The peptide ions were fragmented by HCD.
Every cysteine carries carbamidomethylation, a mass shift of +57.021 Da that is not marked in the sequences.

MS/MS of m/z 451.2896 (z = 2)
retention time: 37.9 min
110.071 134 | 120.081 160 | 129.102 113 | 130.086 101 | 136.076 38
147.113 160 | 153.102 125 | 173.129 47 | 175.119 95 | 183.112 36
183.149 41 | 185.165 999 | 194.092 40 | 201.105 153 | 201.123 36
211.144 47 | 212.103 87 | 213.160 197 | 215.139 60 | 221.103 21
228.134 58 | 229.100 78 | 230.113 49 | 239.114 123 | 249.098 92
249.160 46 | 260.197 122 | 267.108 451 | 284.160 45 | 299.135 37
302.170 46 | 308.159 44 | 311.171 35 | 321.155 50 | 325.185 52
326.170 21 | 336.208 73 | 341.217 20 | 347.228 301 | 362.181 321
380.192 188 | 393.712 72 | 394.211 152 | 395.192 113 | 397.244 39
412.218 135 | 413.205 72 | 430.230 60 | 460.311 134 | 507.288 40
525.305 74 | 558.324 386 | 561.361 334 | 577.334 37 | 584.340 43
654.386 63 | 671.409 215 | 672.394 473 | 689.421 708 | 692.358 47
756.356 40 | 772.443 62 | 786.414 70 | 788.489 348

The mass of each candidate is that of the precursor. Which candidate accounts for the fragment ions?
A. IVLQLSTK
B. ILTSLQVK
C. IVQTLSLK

C: IVQTLSLK.

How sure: 99%
Matched peaks: y(1)-H2O 129.102 | y(1)-NH3 130.086 | y(1) 147.113 | internal LS-CO 173.129 | internal LS-H2O 183.112 | a(2) 185.165 | internal LS 201.123 | internal QT-H2O 212.103 | b(2) 213.160 | internal TL 215.139 | internal VQ 228.134 | internal QT 230.113 | y(2) 260.197 | internal TLS-H2O 284.160 | internal TLS 302.170 | y(6)-H2O^2 336.208 | b(3) 341.217 | y(3) 347.228 | internal QTLS 430.230 | y(4) 460.311 | y(5) 561.361 | y(6)-H2O 671.409 | y(6)-NH3 672.394 | y(6) 689.421 | y(7) 788.489